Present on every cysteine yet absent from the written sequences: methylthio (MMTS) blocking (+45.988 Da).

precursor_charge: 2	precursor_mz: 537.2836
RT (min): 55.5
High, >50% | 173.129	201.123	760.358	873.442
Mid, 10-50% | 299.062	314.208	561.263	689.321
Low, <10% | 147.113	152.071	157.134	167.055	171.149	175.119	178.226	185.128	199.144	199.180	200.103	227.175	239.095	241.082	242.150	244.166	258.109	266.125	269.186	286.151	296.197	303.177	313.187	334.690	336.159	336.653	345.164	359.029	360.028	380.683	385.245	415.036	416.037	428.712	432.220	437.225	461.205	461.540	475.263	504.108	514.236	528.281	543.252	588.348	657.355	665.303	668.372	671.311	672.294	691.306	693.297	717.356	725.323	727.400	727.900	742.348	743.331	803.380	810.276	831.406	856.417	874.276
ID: SLLAQEEQR
Confidence in the match: 99%
Modifications: none
Elemental formula: C44H76N14O17
Theoretical neutral mass: 1072.5513 Da
Matched intensity: 85%
Backbone bonds with an ion: 7 of 8
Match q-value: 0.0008
Protein: E3 ubiquitin-protein ligase TRIM21 (Trim21, Q62191)
Protein's organism: Mus musculus
Neutral mass: 1072.553 Da
Order taken from the database: S1-L2
Ion assignments:
y(6) 760.358
y(7) 873.442
a(2) 173.129
b(2) 201.123
y(5) 689.321
y(4) 561.263
b(3) 314.208
y(2) 303.177
y(7) 2+ 437.225
y(3) 432.220
y(5)-NH3 672.294
LA internal 185.128
y(5)-H2O 2+ 336.159
y(1) 175.119
y(5) 2+ 345.164
LA-CO internal 157.134
y(5)-H2O 671.311
b(4) 385.245
y(6)-NH3 743.331
y(7)-NH3 856.417
y(6) 2+ 380.683
LAQ internal 313.187
y(7)-NH3 2+ 428.712
LL-CO internal 199.180
AQ internal 200.103
p-H2O 2+ 528.281
y(6)-H2O 742.348
y(2)-NH3 286.151
y(4)-H2O 543.252
LL internal 227.175
b(3)-H2O 296.197
y(5)-NH3 2+ 336.653
QE internal 258.109

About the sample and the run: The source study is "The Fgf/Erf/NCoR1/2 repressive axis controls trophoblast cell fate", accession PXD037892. The sample derives from Mus musculus. Proteins were digested with trypsin. Acquired with HCD fragmentation.